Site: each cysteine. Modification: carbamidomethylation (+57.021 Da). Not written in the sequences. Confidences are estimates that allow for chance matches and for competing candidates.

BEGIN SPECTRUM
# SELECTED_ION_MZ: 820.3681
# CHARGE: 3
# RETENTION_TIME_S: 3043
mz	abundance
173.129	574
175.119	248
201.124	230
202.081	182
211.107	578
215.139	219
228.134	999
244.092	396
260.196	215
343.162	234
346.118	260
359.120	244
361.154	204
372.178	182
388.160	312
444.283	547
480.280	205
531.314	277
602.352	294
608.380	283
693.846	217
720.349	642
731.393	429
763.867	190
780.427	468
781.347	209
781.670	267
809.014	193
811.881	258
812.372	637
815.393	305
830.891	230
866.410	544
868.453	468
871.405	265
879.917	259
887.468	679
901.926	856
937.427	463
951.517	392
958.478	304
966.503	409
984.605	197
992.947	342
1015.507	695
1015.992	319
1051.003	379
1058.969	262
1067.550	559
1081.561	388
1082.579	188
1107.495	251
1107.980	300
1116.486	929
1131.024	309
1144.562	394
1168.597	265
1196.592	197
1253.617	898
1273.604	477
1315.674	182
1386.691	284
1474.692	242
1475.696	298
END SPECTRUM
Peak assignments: b2 228.134; y19++ 1116.486; b2-NH3 211.107; y4 444.283; y11 1273.604; y8 868.453; y16++ 937.427; y7 731.393; y10 1144.562; y17-NH3++ 992.947; y14++ 815.393; y19-NH3++ 1107.980; y6 602.352; y12 1386.691; y5 531.314; y15-NH3++ 871.405; y18++ 1058.969; y15++ 879.917; internal-QDD 359.120; b3 343.162; y12++ 693.846; internal-ELE 372.178
Putative IDs:
- VQDDQDENELEEFHEASPTVK	0.99
Modifications: none | Chemical formula: C103H155N27O43 | Calculated mass: 2458.0772 Da | Matched intensity: 37% | Bonds covered: 13 of 20 | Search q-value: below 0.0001

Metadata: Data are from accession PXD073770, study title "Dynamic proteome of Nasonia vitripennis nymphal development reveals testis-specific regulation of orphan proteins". The origin of the sample is Nasonia vitripennis. The protease used was trypsin. Acquisition was done on Q Exactive HF.